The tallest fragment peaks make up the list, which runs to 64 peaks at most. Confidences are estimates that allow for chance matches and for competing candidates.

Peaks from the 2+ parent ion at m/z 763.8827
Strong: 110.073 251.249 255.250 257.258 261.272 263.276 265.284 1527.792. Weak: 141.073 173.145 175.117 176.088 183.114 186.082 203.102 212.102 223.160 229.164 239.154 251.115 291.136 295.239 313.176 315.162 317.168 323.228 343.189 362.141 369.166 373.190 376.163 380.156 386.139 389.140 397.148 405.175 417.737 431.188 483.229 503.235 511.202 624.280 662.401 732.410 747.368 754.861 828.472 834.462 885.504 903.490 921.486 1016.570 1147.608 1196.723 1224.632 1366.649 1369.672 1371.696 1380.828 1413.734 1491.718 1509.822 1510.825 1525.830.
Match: [+42.0106]-AHEMIGTQIVTER
Confidence: confident, 98%
Chemical formula: C64H107N19O22S; Backbone bonds with an ion: 6 of 12; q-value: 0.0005; Order not fixed by the main ion series: G6-E12
Fragment ions: imm(H) (110.07), y8 (903.49), y1 (175.12), b3 (380.16), y12 (1413.73), y9 (1016.57), b9-18^2 (503.24), y10 (1147.61), b2 (251.12), b5 (624.28), b4 (511.20), y7-18 (828.47), b3-18 (362.14)

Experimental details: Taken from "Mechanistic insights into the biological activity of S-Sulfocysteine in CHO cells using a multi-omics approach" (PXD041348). This one is from Cricetulus griseus. Experimental condition: run type: fraction series; strain: CHO-K1 GS; material: cells; extract: tryptic peptides, high pH reversed-phase fraction; fraction: fraction 1. Cleaved with trypsin. Which instrument? timsTOF Pro.